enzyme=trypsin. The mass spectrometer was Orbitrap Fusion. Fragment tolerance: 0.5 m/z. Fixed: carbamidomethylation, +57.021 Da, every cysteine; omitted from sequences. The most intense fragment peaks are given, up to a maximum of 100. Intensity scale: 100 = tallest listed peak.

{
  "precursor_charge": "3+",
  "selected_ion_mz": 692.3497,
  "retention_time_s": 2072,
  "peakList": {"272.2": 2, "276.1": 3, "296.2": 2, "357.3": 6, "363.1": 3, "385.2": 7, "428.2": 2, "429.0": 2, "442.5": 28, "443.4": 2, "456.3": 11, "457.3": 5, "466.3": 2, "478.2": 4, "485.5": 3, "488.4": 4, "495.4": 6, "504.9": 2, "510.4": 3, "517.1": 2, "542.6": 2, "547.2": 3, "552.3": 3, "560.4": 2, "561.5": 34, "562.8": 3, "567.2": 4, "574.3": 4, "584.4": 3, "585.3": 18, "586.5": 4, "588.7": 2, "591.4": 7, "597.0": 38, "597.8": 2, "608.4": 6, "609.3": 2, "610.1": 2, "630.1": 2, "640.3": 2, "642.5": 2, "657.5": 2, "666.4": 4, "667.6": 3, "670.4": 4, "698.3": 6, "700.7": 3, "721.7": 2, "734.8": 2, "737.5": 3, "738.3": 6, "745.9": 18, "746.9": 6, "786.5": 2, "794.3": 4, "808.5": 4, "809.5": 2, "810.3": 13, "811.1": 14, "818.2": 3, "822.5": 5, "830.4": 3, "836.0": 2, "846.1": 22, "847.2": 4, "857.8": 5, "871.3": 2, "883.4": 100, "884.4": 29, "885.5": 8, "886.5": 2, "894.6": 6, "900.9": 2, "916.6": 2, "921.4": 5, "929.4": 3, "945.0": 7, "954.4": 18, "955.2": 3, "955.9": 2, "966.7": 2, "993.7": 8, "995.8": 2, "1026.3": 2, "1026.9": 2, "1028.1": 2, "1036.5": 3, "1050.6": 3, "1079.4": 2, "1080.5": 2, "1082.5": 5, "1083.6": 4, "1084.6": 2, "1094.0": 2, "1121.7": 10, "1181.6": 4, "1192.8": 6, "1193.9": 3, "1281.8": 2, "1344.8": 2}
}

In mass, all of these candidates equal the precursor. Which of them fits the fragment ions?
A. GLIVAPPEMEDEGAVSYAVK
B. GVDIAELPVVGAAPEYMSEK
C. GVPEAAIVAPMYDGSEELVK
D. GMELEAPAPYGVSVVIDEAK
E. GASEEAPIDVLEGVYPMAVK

Candidate B, GVDIAELPVVGAAPEYMSEK. Matched b and y ions per candidate: 8 for A, 23 for B, 7 for C, 2 for D and 3 for E.

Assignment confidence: near certain
Assigned peaks: 272.2 b3+, 276.1 y2+, 363.1 y3+, 385.2 b4+, 442.5 y7++, 456.3 b5+, 561.5 b12++, 585.3 b6+, 586.5 b6+ M+1, 591.4 y11++, 597.0 b13++, 657.5 y5+, 745.9 y14++, 786.5 y6+, 810.3 y15++, 846.1 y16++, 883.4 y7+, 884.4 y7+ M+1, 894.6 b9+, 954.4 y8+, 993.7 b10+, 1050.6 b11+, 1082.5 y10+, 1083.6 y10+ M+1, 1121.7 b12+, 1181.6 y11+, 1192.8 b13+, 1193.9 b13+ M+1